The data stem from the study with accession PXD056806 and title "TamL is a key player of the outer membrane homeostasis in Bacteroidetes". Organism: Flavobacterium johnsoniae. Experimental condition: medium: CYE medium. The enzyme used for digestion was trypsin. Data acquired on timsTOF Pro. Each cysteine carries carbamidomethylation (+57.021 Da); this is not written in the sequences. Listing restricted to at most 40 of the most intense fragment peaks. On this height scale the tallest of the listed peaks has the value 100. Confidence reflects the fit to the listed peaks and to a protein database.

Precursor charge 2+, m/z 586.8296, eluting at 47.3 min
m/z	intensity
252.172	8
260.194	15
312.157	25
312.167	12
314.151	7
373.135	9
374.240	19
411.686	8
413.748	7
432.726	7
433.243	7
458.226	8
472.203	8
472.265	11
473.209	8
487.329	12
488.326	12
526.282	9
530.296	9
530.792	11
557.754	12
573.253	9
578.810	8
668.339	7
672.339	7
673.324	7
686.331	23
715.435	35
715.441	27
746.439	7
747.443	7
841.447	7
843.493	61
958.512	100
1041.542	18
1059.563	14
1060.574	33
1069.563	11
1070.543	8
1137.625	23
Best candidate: LTDQEVINLK
Reliability: very strong, 99%
Modified residues: none
Molecular formula: C51H89N13O18
Theoretical neutral mass: 1171.6449 Da
Explained intensity: 56%
Backbone bonds with an ion: 7 of 9
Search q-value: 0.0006
Cleavage: one end was not made by the enzyme
Residues the ladder does not order: E5-V6, L9-K10
Identified fragments: {"y(8)": 958.512, "y(7)": 843.493, "y(6)": 715.435, "b(3)-18": 312.157, "b(6)": 686.331, "y(3)": 374.240, "y(9)-18": 1041.542, "y(2)": 260.194, "y(9)": 1059.563, "y(4)": 487.329, "internal-DQE": 373.135, "y(9)^2+": 530.296, "internal-DQEV": 472.203, "b(4)": 458.226}